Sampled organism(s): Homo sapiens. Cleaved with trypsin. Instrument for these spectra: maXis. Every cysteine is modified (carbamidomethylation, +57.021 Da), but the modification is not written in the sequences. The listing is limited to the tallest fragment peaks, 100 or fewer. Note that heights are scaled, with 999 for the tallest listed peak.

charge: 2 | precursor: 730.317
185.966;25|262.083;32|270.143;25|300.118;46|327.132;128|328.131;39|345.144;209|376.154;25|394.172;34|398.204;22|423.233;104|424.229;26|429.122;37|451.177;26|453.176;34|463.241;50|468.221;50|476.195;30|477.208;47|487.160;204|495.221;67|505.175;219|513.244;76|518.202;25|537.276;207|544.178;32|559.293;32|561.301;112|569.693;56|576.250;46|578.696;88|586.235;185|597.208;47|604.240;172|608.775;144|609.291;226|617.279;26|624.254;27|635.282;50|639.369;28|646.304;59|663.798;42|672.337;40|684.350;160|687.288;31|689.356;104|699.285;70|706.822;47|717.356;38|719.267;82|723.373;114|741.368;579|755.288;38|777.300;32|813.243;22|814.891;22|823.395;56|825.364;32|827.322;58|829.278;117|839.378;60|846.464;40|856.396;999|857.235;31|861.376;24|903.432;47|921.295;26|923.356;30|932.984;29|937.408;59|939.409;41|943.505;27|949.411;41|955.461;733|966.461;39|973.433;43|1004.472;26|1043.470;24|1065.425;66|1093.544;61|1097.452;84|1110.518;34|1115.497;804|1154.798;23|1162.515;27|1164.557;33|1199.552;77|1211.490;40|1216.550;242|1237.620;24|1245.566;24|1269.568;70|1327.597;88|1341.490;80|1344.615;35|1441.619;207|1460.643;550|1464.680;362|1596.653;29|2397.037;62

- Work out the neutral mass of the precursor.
  1458.619 Da, calculated as (m/z − 1.00728) × 2.

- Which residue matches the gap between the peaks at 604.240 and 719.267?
  For a gap of 115.027, the match is aspartate (D), with residue mass 115.027.

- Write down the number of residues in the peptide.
  13 residues long.

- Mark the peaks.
  - b4-H2O, 327.132
- b4, 345.144
- y3, 423.233
- b5-H2O, 487.160
- b5, 505.175
- y4, 537.276
- b6-H2O, 586.235
- b6, 604.240
- y10 2+, 608.775
- y11-H2O 2+, 635.282
- y12-H2O 2+, 663.798
- y5, 684.350
- b7, 719.267
- y6, 741.368
- y7-NH3, 839.378
- y7, 856.396
- b9, 923.356
- y8, 955.461
- y9, 1115.497
- y10, 1216.550
- y11-H2O, 1269.568
- y12-NH3, 1327.597
- y12, 1344.615

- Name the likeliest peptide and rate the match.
  N(deam)GATCVDGFNTFR [confident, 99%]

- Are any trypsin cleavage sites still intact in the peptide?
  There are none.